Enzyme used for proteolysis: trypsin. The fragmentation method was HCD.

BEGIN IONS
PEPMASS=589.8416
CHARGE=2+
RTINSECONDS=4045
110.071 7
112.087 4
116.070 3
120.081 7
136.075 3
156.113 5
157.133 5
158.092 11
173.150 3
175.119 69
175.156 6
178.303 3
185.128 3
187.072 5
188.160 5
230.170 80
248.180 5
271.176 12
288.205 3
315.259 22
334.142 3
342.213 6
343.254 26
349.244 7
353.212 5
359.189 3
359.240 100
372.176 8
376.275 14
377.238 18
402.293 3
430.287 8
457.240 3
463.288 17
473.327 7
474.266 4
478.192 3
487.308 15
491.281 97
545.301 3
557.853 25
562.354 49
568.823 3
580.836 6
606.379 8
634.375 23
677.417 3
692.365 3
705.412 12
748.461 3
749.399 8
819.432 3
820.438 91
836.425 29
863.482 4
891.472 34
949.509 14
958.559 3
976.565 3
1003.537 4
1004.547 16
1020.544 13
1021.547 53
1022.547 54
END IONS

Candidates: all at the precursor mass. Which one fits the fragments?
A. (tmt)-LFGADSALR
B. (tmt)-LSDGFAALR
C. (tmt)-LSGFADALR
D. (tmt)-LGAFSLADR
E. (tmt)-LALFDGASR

Answer: C

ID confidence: 0.99
Peak assignments: 175.119 y1, 288.205 y2, 359.240 y3, 474.266 y4, 545.301 y5, 692.365 y6, 749.399 y7, 836.425 y8, 343.254 b1, 430.287 b2, 487.308 b3, 634.375 b4, 705.412 b5, 820.438 b6, 891.472 b7, 158.092 y1-NH3, 271.176 y2-NH3, 342.213 y3-NH3, 457.240 y4-NH3, 315.259 a1, 402.293 a2, 606.379 a4, 677.417 a5, 863.482 a7, 580.836 prec-H2O^2, 157.133 int AL-CO, 185.128 int AL, 187.072 int AD, 334.142 int FAD, 112.087 imm(R-NH3), 120.081 imm(F), 230.170 cleaved tag